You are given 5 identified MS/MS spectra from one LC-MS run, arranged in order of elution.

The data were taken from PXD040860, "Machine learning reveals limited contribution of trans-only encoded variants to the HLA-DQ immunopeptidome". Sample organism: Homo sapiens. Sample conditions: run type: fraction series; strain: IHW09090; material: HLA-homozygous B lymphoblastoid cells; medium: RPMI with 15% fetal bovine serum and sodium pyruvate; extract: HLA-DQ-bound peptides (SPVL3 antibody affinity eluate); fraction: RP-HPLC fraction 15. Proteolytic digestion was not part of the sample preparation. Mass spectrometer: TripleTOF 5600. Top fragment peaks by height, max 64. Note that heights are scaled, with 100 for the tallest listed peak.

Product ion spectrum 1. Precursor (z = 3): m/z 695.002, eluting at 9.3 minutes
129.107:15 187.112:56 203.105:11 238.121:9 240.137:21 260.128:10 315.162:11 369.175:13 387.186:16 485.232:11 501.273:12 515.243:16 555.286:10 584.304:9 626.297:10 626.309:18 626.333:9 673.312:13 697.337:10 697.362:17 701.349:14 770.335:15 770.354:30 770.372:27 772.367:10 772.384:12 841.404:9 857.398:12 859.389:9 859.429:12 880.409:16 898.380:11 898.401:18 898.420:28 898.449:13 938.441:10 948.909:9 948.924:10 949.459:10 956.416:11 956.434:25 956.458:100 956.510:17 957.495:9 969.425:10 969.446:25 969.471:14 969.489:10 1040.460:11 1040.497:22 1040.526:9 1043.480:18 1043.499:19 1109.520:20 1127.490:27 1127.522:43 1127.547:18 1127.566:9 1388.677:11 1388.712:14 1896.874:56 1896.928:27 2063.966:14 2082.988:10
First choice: KEEPAAAGSGAASPSAAEKGEPA
How sure: 0.99
Close rivals: none close
Mods: none | Intensity explained: 55% | Species: Homo sapiens
Annotated peaks:
ion	m/z
y10	956.46
b21	1896.87
y2	187.11
b13	1127.52
b10	898.42
y22-NH3^2	969.45
b12	1040.50
b2-H2O	240.14
b13-H2O	1109.52
y11	1043.50
b6	626.31
b7	697.36
b3	387.19
b10-H2O	880.41
b11	969.47
y7	701.35
b3-H2O	369.18
y5	501.27
y9	859.43
y8	772.38
b11^2	485.23
EKG internal	315.16
b5	555.29
parent	2082.99
y10-H2O	938.44
b21^2	948.92
y13-H2O^2	584.30
b9	841.40

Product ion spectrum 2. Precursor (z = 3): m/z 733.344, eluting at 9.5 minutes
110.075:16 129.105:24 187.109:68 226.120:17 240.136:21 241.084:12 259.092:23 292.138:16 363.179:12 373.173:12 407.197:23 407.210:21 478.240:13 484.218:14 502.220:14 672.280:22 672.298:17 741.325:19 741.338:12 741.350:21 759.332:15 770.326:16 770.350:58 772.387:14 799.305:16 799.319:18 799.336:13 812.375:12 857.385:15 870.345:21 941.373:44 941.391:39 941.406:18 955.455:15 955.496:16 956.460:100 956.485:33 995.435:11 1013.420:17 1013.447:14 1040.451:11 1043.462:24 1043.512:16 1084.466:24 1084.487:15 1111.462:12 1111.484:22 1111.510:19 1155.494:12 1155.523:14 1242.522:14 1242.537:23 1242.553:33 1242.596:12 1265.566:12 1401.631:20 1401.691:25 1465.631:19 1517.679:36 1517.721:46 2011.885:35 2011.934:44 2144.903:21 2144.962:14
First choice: DKEEPAAAGSGAASPSAAEKGEPA
How sure: 0.90
Close rivals: none close
Mods: none | Intensity explained: 31% | Species: Homo sapiens
Annotated peaks:
ion	m/z
b10	956.46
y2	187.11
b22	2011.93
b14	1242.55
PAA internal	240.14
b2-H2O	226.12
y11	1043.51
b12	1084.49
b13	1155.52
y8	772.39
b4-H2O	484.22
b4	502.22
b11	1013.45
b3	373.17
b8	812.38
b7	741.34
y14	1242.60
b11-H2O	995.44

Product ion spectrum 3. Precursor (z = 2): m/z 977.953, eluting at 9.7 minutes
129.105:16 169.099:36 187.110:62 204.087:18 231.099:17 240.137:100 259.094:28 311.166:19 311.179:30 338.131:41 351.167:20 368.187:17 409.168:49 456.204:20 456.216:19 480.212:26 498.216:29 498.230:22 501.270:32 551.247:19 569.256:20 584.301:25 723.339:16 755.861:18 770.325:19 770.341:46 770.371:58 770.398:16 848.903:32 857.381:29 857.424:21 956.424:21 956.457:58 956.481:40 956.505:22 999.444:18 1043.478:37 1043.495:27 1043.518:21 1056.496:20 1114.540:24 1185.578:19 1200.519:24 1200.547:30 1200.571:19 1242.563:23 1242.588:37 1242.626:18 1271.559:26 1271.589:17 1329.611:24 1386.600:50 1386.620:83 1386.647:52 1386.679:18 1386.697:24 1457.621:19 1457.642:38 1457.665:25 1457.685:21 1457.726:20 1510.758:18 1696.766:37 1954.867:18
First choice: EEPAAAGSGAASPSAAEKGEPA
How sure: 0.99
Close rivals: none close
Mods: none | Intensity explained: 50% | Species: Homo sapiens
Annotated peaks:
ion	m/z
PAA internal	240.14
y2	187.11
y10	956.46
y16	1386.65
b4-H2O	409.17
b3-H2O	338.13
y20	1696.77
y14	1242.59
y2-H2O	169.10
y20^2	848.90
y5	501.27
b5	498.22
b2	259.09
y11	1043.50
b5-H2O	480.21
y13-H2O^2	584.30
y12	1114.54
y15	1329.61
y17	1457.69
b6	569.26
PSAAE internal	456.20
b9	770.33
PAAA internal	311.17
b6-H2O	551.25
y13	1185.58
b12	999.44
y18-H2O^2	755.86
y18-H2O	1510.76
PAAAG internal	368.19
a2	231.10

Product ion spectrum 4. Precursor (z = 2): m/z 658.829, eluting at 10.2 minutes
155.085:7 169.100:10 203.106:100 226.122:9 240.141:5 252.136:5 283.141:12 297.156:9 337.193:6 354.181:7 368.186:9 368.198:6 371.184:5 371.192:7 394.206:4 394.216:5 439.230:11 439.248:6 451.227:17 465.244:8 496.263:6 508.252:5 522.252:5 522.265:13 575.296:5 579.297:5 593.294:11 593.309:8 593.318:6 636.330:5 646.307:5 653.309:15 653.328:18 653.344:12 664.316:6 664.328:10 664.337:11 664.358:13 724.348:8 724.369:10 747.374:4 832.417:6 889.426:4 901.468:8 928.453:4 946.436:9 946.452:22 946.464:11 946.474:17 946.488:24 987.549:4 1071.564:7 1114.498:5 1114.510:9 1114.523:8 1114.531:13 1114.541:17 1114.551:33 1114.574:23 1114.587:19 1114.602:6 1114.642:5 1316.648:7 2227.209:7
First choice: GPAPAAGAAPAGGPAPS
How sure: 0.99
Close rivals: none close
Mods: none | Intensity explained: 47% | Species: Homo sapiens
Annotated peaks:
ion	m/z
y2	203.11
b15	1114.57
y8	653.33
b13	946.47
PAGGPA internal	451.23
b7	522.27
PAGG internal	283.14
PAAGAA internal	439.23
b9	664.34
y9	724.37
b3	226.12
PAAG internal	297.16
b6	465.24
b8	593.31
parent	1316.65
b2	155.09
y4	371.19
b11	832.42
PAAGA internal	368.20
PAPA internal	337.19
b9-H2O	646.31
b8-H2O	575.30
b12	889.43
b13-H2O	928.45
b5	394.21

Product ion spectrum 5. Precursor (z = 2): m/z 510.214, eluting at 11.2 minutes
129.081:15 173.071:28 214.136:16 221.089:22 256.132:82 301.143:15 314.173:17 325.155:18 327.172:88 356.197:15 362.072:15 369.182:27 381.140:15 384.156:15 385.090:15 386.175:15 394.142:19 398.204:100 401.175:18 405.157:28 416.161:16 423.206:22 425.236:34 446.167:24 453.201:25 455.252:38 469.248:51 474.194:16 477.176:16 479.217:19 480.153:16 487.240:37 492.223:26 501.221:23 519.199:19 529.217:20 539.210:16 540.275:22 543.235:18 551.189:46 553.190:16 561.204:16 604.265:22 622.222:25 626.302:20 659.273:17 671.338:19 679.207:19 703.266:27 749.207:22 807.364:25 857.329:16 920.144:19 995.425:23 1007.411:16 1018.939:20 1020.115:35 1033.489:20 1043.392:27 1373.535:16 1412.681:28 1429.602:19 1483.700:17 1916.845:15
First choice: [Acetyl]-AAAAAAAGDSDS
How sure: 0.90
Close rivals: none close
Mods: acetylation on the N-terminus | Intensity explained: 29% | Species: Homo sapiens
Annotated peaks:
ion	m/z
b5	398.20
b4	327.17
b3	256.13
b6	469.25
y6	551.19
y7	622.22
parent-H2O^2	501.22
b7	540.28
y5	480.15